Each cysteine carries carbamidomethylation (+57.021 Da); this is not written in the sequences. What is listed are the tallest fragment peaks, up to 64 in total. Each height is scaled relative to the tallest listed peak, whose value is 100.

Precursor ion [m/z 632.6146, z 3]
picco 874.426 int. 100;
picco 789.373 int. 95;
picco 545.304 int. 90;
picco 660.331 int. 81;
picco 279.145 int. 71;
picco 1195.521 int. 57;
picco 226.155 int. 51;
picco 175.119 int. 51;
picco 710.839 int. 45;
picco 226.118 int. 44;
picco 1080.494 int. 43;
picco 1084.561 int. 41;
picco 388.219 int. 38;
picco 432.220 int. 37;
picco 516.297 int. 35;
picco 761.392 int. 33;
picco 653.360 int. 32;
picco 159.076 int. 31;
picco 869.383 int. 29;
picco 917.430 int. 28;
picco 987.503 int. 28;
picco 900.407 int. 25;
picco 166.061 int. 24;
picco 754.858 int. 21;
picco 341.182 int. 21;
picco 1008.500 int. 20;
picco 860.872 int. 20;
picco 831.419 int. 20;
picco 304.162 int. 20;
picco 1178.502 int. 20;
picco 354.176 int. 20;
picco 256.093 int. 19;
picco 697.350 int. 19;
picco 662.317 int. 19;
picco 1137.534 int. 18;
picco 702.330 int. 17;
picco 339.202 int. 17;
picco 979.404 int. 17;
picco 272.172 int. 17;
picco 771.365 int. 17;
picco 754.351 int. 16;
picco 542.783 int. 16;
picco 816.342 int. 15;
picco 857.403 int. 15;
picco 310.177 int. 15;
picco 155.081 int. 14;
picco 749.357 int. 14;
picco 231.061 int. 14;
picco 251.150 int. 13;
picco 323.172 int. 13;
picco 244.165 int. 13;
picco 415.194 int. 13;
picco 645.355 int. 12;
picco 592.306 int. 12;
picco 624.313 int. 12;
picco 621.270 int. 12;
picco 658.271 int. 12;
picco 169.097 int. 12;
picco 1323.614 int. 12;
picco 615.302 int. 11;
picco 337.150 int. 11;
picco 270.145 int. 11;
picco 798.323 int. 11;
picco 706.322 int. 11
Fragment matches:
ion	m/z
b2	159.076
y1	175.119
internal PK	226.155
internal DD	231.061
b3-H2O	256.093
y2	304.162
internal PKD	341.182
y3-NH3	415.194
y3	432.220
y4	545.304
y5	660.331
y10 2+	662.317
y11-NH3 2+	702.330
y11 2+	710.839
y12 2+	754.351
y12 2+ iso1	754.858
y6-H2O	771.365
y6	789.373
b8-H2O	798.323
b8	816.342
y14-NH3 2+	860.872
y14 2+	869.383
y7-NH3	900.407
y7	917.430
b9	979.404
y8	1080.494
y9-NH3	1178.502
y9	1195.521
y10	1323.614
Shortlist:
1) GTDDSPKDYQEDLQER, very strong, 99%
Mods: none
Chemical formula: C77H118N22O34
Calculated mass: 1894.8181 Da
Intensity explained: 54%
Bonds covered: 13 of 15
Measured neutral mass: 1894.822 Da

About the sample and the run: Sample: Zalophus californianus. Experimental condition: material: cerebrospinal fluid; setting: stranded animals in rehabilitation, collected post-mortem. Proteolytic enzyme: trypsin. The instrument in this experiment was Orbitrap Fusion Lumos.